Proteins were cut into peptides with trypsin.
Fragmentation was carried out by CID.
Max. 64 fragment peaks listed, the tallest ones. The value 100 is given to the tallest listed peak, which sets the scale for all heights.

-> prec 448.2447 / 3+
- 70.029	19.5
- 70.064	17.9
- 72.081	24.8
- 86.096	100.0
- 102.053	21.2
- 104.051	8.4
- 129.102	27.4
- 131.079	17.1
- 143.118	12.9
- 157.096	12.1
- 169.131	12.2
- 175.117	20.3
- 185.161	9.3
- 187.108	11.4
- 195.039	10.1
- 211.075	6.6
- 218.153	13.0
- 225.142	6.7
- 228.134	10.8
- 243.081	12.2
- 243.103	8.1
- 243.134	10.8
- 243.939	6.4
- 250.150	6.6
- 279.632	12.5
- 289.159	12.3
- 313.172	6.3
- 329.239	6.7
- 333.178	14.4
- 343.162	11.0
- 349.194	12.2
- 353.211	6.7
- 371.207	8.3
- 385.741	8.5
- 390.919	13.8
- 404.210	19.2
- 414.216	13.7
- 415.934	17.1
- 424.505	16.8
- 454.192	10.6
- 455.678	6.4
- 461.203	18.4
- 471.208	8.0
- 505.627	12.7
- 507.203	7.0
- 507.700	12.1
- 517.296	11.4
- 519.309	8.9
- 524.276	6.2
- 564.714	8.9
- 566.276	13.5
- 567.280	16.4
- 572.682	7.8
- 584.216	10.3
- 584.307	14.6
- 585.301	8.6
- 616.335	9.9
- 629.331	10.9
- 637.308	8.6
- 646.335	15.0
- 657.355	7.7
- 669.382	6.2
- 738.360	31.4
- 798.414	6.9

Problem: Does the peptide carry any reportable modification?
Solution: No, none.

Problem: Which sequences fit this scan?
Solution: LLNDAGLELADAK
Reliability: 99%

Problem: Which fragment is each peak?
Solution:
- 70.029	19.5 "?"
- 70.064	17.9 "?"
- 72.081	24.8 "?"
- 86.096	100.0 "immonium L/I"
- 102.053	21.2 "?"
- 104.051	8.4 "?"
- 129.102	27.4 "y(1)-H2O"
- 131.079	17.1 "?"
- 143.118	12.9 "?"
- 157.096	12.1 "?"
- 169.131	12.2 "?"
- 175.117	20.3 "?"
- 185.161	9.3 "?"
- 187.108	11.4 "?"
- 195.039	10.1 "?"
- 211.075	6.6 "?"
- 218.153	13.0 "y(2)"
- 225.142	6.7 "?"
- 228.134	10.8 "?"
- 243.081	12.2 "?"
- 243.103	8.1 "?"
- 243.134	10.8 "?"
- 243.939	6.4 "?"
- 250.150	6.6 "y(5)-H2O++"
- 279.632	12.5 "?"
- 289.159	12.3 "?"
- 313.172	6.3 "?"
- 329.239	6.7 "?"
- 333.178	14.4 "y(3)"
- 343.162	11.0 "int(LND)"
- 349.194	12.2 "?"
- 353.211	6.7 "?"
- 371.207	8.3 "y(7)-H2O++"
- 385.741	8.5 "?"
- 390.919	13.8 "?"
- 404.210	19.2 "y(4)"
- 414.216	13.7 "?"
- 415.934	17.1 "?"
- 424.505	16.8 "?"
- 454.192	10.6 "?"
- 455.678	6.4 "?"
- 461.203	18.4 "?"
- 471.208	8.0 "?"
- 505.627	12.7 "?"
- 507.203	7.0 "?"
- 507.700	12.1 "?"
- 517.296	11.4 "y(5)"
- 519.309	8.9 "?"
- 524.276	6.2 "?"
- 564.714	8.9 "?"
- 566.276	13.5 "?"
- 567.280	16.4 "b(6)-NH3"
- 572.682	7.8 "?"
- 584.216	10.3 "?"
- 584.307	14.6 "b(6)"
- 585.301	8.6 "?"
- 616.335	9.9 "?"
- 629.331	10.9 "?"
- 637.308	8.6 "?"
- 646.335	15.0 "y(6)"
- 657.355	7.7 "?"
- 669.382	6.2 "?"
- 738.360	31.4 "?"
- 798.414	6.9 "?"

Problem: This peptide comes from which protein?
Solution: Methyltransferase domain-containing protein (C439_06805, M0J3F6), residues 178 to 190.

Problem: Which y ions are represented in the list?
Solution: y2, y3, y4, y5 and y6.

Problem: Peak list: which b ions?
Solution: b6.